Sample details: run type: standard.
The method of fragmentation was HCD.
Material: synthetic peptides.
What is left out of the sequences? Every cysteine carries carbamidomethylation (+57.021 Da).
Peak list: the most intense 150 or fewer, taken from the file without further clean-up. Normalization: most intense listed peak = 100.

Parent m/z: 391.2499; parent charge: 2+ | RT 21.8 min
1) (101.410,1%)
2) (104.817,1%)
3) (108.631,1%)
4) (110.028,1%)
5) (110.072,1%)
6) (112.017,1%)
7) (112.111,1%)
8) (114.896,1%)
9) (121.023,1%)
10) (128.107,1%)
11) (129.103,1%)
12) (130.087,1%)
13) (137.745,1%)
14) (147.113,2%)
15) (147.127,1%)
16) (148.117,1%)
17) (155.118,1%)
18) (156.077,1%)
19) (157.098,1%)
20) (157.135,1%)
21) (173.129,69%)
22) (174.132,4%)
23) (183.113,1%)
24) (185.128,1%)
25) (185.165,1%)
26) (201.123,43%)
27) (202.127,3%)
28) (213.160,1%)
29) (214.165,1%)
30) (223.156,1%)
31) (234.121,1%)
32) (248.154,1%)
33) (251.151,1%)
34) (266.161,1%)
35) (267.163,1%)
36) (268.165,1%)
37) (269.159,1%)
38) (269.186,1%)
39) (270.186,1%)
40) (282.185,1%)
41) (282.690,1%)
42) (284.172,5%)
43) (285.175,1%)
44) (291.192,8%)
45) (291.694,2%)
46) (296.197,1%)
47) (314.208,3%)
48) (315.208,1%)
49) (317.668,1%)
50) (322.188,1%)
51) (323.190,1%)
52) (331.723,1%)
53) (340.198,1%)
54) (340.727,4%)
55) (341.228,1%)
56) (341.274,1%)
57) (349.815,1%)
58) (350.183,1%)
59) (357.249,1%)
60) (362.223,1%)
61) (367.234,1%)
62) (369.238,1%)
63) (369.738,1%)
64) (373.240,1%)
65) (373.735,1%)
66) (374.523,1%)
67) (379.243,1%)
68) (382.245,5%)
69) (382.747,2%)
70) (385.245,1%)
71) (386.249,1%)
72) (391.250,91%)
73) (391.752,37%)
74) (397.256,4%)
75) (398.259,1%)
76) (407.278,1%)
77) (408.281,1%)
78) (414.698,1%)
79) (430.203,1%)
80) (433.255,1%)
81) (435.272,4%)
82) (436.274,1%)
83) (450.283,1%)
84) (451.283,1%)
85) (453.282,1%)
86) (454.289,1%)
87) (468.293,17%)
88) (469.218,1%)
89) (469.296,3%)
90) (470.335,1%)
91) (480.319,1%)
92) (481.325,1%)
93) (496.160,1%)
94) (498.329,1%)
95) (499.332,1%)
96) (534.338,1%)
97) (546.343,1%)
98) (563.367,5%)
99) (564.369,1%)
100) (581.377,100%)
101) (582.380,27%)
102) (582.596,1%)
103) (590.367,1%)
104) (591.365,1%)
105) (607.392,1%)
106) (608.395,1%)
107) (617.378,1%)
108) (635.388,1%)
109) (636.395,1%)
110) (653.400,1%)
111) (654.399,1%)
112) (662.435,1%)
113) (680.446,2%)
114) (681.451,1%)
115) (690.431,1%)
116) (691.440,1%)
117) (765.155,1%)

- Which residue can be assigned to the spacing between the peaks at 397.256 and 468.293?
  A gap of 71.037 fits alanine (A), residue mass 71.037.

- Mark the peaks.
  H immonium: 110.072
y1-H2O: 129.103
y1-NH3: 130.087
y1: 147.113
y1 isotope: 148.117
int(IA-CO): 157.135
a2: 173.129
a2 isotope: 174.132
b2-H2O: 183.113
int(IA): 185.128
int(VI-CO): 185.165
b2: 201.123
b2 isotope: 202.127
int(VI): 213.160
int(VI) isotope: 214.165
int(LH-CO): 223.156
int(LH): 251.151
y2-H2O: 266.161
y2-H2O isotope: 267.163
y2: 284.172
y2 isotope: 285.175
y5++: 291.192
y5++ isotope: 291.694
b3-H2O: 296.197
b3: 314.208
b3 isotope: 315.208
int(ALH): 322.188
int(ALH) isotope: 323.190
y6++: 340.727
y6++ isotope: 341.228
a4: 357.249
b4-H2O: 367.234
y3-H2O: 379.243
p-H2O++: 382.245
p-H2O++ isotope: 382.747
b4: 385.245
b4 isotope: 386.249
p++: 391.250
p++ isotope: 391.752
y3: 397.256
y3 isotope: 398.259
int(IALH): 435.272
int(IALH) isotope: 436.274
y4-H2O: 450.283
y4-H2O isotope: 451.283
y4: 468.293
y4 isotope: 469.296
a5: 470.335
b5-H2O: 480.319
b5-H2O isotope: 481.325
b5: 498.329
b5 isotope: 499.332
y5: 581.377
y5 isotope: 582.380
a6: 607.392
a6 isotope: 608.395
b6-H2O: 617.378
b6: 635.388
b6 isotope: 636.395
y6: 680.446
y6 isotope: 681.451

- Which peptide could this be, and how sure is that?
  TVIALHK (confident)